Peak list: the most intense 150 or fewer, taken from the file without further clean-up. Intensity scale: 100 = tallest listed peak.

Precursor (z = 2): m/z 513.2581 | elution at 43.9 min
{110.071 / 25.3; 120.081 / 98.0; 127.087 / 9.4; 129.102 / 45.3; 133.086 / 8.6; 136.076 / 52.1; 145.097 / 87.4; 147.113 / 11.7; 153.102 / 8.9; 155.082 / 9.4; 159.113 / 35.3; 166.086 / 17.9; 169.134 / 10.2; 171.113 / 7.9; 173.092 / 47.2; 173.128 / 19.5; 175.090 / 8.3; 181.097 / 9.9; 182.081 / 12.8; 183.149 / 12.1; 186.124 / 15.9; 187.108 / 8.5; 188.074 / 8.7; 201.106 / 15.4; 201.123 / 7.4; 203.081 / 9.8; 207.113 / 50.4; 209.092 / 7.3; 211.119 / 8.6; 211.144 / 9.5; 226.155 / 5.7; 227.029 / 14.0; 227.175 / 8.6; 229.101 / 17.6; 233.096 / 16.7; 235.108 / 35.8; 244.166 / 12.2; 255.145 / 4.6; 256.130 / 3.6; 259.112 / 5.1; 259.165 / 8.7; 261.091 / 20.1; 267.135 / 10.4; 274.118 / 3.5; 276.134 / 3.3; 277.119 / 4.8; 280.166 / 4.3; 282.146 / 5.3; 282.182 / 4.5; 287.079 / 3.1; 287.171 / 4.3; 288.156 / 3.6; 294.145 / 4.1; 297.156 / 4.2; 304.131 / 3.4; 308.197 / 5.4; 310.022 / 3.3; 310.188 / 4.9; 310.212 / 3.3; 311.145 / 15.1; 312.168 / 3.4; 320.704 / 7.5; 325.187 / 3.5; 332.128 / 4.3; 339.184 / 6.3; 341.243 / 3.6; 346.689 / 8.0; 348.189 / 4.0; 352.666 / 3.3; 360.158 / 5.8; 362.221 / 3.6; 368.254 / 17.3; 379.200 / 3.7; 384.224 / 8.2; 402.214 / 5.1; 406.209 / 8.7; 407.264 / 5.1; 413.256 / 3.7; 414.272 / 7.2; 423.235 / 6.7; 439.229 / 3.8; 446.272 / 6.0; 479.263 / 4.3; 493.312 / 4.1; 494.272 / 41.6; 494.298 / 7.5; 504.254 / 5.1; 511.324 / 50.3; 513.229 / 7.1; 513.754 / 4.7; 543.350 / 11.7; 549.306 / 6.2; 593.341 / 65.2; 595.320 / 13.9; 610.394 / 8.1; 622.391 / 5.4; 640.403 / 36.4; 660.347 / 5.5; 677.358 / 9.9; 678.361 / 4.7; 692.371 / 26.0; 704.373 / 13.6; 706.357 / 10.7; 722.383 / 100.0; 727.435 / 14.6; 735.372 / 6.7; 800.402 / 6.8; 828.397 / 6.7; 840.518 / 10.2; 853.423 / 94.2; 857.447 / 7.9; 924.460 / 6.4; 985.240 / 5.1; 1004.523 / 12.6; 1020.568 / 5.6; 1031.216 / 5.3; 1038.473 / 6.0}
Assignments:
166.086,y1
267.135,y2
423.235,y3
494.272,y4
593.341,y5
722.383,y6
853.423,y7
924.460,y8
173.092,b2
304.131,b3
406.209,y3-NH3
704.373,y6-H2O
155.082,b2-H2O
145.097,a2
276.134,a3
504.254,precursor-H2O²⁺
332.128,internal-AME
360.158,internal-MEV
120.081,Imm-F
Likeliest peptide: TAMEVARTF
Confidence in the match: 0.99
Lower-ranked matches: none in contention
Theoretical neutral mass: 1024.5012 Da
Precursor mass error: +0.5 ppm
Share of listed intensity explained: 37%
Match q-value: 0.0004
Protein's organism: Homo sapiens
Neutral mass: 1024.502 Da

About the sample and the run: Taxonomy: Homo sapiens. The sample: material: lung tumor tissue; clinical group: non-small cell lung carcinoma; extract: MHC class I immunoprecipitation (W6/32), eluted peptides. Enzyme field: none; sample not digested. Source instrument: orbitrap.